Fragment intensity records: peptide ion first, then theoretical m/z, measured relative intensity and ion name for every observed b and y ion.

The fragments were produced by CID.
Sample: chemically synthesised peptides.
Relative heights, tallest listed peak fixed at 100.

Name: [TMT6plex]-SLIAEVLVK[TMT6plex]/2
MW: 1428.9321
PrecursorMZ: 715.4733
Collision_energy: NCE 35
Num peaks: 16
317.202 29 b1
376.276 75 y1
430.286 64 b2
475.344 59 y2
543.370 86 b3
588.428 73 y3
614.407 51 b4
687.497 65 y4
743.450 78 b5
816.539 42 y5
842.518 70 b6
887.576 100 y6
955.603 66 b7
1000.660 41 y7
1054.671 39 b8
1113.745 17 y8

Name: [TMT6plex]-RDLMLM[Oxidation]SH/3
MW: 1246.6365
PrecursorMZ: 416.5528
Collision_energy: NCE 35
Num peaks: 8
156.077 25 y1
251.153 25 b2 2+
373.215 31 b4 2+
386.271 6 b1
429.757 6 b5 2+
501.298 12 b2
503.228 44 y4
546.791 100 b7 2+

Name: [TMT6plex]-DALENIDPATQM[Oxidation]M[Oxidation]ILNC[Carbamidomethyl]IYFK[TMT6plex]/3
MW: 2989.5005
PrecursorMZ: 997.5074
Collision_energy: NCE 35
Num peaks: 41
345.197 14 b1
376.276 60 y1
400.249 7 y4 2+
416.234 10 b2
523.344 46 y2
529.318 22 b3
537.286 4 y6 2+
593.828 1 y7 2+
650.370 3 y8 2+
658.361 21 b4
686.407 100 y3
723.888 6 y9 2+
772.404 28 b5
797.406 24 y10 2+
799.492 21 y4
861.435 19 y11 2+
885.488 99 b6
911.959 53 y12 2+
947.477 32 y13 2+
959.522 85 y5
1000.515 31 b7
1053.517 38 y15 2+
1073.565 74 y6
1097.568 17 b8
1110.059 10 y16 2+
1167.081 12 y17 2+
1168.605 53 b9
1186.649 56 y7
1269.652 19 b10
1288.144 3 y19 2+
1299.733 15 y8
1323.663 15 y20 2+
1397.711 22 b11
1446.769 3 y9
1544.746 7 b12
1593.804 3 y10
1691.782 1 b13
1721.863 3 y11
1804.866 3 b14
1822.910 3 y12
1917.950 6 b15

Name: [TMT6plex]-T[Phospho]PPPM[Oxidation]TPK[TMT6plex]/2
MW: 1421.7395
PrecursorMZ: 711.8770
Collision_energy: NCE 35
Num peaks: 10
376.276 1 y1
411.184 56 b1
458.262 1 y6 2+
473.328 5 y2
506.789 10 y7 2+
702.343 5 b4
818.464 4 y5
915.517 2 y6
950.426 1 b6
1012.570 100 y7

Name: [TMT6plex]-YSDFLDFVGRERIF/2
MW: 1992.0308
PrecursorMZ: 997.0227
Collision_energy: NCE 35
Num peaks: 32
393.234 5 b1
435.271 6 y3
480.266 4 b2
512.290 5 y8 2+
564.314 4 y4
569.804 1 y9 2+
595.292 52 b3
626.346 3 y10 2+
699.880 29 y11 2+
715.369 3 b10 2+
720.415 2 y5
742.361 7 b4
757.394 3 y12 2+
777.437 3 y6
779.891 4 b11 2+
800.910 3 y13 2+
855.445 9 b5
857.941 32 b12 2+
876.505 5 y7
914.483 19 b13 2+
970.472 100 b6
1023.573 82 y8
1117.540 5 b7
1138.600 4 y9
1216.609 5 b8
1251.684 2 y10
1273.630 2 b9
1398.753 24 y11
1429.731 3 b10
1513.780 1 y12
1558.774 6 b11
1600.812 1 y13

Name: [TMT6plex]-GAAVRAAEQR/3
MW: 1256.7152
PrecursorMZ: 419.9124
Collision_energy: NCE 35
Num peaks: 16
175.119 5 y1
287.192 1 b1
303.178 57 y2
342.721 10 b5 2+
358.229 3 b2
378.240 3 b6 2+
413.758 9 b7 2+
429.266 11 b3
432.220 3 y3
450.754 1 y8 2+
478.280 100 b8 2+
486.273 4 y9 2+
503.257 5 y4
528.334 13 b4
542.309 25 b9 2+
574.294 11 y5

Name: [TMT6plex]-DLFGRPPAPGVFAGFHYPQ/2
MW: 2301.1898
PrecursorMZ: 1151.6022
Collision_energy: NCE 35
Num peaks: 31
345.197 4 b1
407.193 1 y3
458.281 2 b2
544.251 2 y4
605.350 2 b3
748.341 1 y6
777.935 3 b13 2+
806.446 5 b14 2+
818.472 9 b5
819.378 4 y7
879.980 17 b15 2+
948.510 93 b16 2+
966.447 2 y8
979.507 12 y18 2+
1012.578 2 b7
1030.041 100 b17 2+
1065.515 4 y9
1078.568 11 b18 2+
1083.615 9 b8
1122.537 6 y10
1219.589 4 y11
1290.627 1 y12
1336.757 2 b11
1483.826 4 b12
1484.732 7 y14
1554.863 2 b13
1611.885 2 b14
1640.833 1 y15
1758.953 4 b15
1896.012 3 b16
1958.007 1 y18

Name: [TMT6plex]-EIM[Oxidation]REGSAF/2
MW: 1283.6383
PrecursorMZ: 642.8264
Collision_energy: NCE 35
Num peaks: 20
237.123 5 y2
333.664 2 y6 2+
359.213 7 b1
388.220 3 b4 2+
407.182 10 y7 2+
452.742 52 b5 2+
472.297 10 b2
481.252 9 b6 2+
510.219 13 y5
524.768 51 b7 2+
560.287 100 b8 2+
619.332 7 b3
666.321 2 y6
775.433 5 b4
813.356 2 y7
904.476 5 b5
926.440 3 y8
961.497 4 b6
1048.529 8 b7
1119.567 4 b8

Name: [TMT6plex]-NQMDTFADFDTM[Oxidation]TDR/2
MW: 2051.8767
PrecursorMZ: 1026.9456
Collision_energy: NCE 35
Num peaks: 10
639.277 50 y5
718.339 100 b4
819.387 12 b5
901.372 62 y7
966.455 25 b6
1037.492 12 b7
1152.519 100 b8
1335.552 38 y11
1414.615 88 b10
1878.772 12 b14

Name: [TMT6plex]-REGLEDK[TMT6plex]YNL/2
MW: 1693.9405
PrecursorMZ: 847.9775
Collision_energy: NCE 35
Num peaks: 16
386.271 6 b1
465.248 1 b6 2+
505.771 1 y6 2+
515.314 5 b2
572.335 2 b3
643.877 11 b7 2+
685.419 3 b4
725.409 12 b8 2+
766.466 100 y4
782.430 71 b9 2+
814.462 20 b5
881.493 16 y5
929.489 95 b6
1010.536 2 y6
1180.641 9 y8
1309.684 7 y9

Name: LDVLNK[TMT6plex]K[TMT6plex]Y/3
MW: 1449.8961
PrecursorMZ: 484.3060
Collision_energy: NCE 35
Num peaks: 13
182.081 6 y1
229.118 11 b2
328.187 16 b3
441.271 23 b4
448.802 47 y3 2+
456.789 59 b6 2+
505.824 100 y4 2+
539.339 58 y2
555.314 5 b5
562.366 74 y5 2+
611.900 56 y6 2+
635.418 36 b7 2+
669.413 19 y7 2+